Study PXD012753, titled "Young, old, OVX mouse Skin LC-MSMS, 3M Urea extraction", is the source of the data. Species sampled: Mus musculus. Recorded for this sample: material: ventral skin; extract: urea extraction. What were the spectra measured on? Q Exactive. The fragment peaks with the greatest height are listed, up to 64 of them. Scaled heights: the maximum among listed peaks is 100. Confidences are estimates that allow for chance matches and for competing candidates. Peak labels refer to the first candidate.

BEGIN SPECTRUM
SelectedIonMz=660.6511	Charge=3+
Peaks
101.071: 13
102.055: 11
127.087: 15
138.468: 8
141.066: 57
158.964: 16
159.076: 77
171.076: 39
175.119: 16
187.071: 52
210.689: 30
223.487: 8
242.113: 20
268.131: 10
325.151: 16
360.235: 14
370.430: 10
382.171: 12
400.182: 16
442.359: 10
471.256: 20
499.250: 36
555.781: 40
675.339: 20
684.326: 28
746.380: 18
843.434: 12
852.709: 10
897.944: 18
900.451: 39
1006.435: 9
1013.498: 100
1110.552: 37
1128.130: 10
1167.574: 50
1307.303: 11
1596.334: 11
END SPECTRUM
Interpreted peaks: immonium Q 101.071, immonium E 102.055, a2 159.076, internal-P[Oxidation]G 171.076, y1 175.119, b2 187.071, internal-P[Oxidation]GA 242.113, internal-GPP[Oxidation] 268.131, internal-GPP[Oxidation]G 325.151, y3 360.235, internal-P[Oxidation]GATG 400.182, internal-P[Oxidation]GATGV 499.250, y11^2 555.781, y6 675.339, y7 746.380, y8 843.434, y9 900.451, y10 1013.498, y11 1110.552, y12 1167.574
Plausible peptides:
* GEP[Oxidation]GATGVQGPP[Oxidation]GPAGEEGKR, probability 0.70
* GEP[Oxidation]GATGVQGP[Oxidation]PGPAGEEGKR, probability 0.25
Too few site-determining ions to place the modification firmly.
Protein match: Collagen alpha-1(I) chain (Col1a1, P11087) | Position in protein: 438-458 | Protein's organism: Mus musculus